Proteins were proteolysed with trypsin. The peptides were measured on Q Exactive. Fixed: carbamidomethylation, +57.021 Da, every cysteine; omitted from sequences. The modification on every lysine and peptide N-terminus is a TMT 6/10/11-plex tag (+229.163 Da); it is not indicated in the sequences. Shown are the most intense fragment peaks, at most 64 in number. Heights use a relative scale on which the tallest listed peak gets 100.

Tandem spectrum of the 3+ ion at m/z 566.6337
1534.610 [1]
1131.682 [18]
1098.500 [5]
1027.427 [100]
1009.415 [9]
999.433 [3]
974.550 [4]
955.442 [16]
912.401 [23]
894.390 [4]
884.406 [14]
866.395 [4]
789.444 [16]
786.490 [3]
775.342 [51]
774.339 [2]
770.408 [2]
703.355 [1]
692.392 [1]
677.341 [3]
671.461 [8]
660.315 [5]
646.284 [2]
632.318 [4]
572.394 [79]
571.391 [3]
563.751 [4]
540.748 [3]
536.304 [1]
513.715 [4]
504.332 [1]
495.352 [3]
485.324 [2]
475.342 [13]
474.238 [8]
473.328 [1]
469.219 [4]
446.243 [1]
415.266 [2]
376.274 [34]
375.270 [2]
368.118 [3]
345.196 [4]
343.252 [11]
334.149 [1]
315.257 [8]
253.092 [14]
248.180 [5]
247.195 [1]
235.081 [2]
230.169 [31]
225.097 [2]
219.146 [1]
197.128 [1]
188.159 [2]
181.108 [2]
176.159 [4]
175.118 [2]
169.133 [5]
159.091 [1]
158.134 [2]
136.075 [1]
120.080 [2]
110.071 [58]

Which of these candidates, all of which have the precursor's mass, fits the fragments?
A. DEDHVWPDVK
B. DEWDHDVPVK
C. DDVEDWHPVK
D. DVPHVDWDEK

DEWDHDVPVK (B).

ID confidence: very high
Assigned peaks:
* 110.071 = H immonium
* 159.091 = W immonium
* 169.133 = int(VP-CO)
* 197.128 = int(VP)
* 225.097 = int(DH-CO)
* 230.169 = tag ion
* 253.092 = int(DH)
* 345.196 = b1
* 368.118 = int(DHD)
* 376.274 = y1
* 446.243 = a2
* 474.238 = b2
* 475.342 = y2
* 563.751 = b7 2+
* 572.394 = y3
* 632.318 = a3
* 660.315 = b3
* 671.461 = y4
* 775.342 = b4
* 786.490 = y5
* 884.406 = a5
* 894.390 = b5-H2O
* 912.401 = b5
* 999.433 = a6
* 1009.415 = b6-H2O
* 1027.427 = b6